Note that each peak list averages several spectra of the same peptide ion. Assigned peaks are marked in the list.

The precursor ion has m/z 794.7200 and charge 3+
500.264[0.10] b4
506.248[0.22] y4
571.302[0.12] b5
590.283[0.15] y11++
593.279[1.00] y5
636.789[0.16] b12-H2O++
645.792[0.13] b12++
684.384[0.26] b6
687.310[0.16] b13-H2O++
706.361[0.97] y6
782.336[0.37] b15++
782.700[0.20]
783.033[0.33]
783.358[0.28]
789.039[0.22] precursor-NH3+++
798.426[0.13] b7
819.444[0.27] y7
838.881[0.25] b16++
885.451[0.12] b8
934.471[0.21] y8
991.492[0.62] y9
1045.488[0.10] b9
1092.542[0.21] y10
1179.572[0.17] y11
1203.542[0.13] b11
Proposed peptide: KIEEALNSC(+57.02)SASTGDIISTTER
Certainty: 0.99
Runners-up: -
PTMs: carbamidomethylation on C9
Calculated mass: 2381.1380 Da
Explained intensity: 88%
Bonds covered: 14 of 21

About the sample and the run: The sample was taken from Zea mays. Fragmentation mode: CID.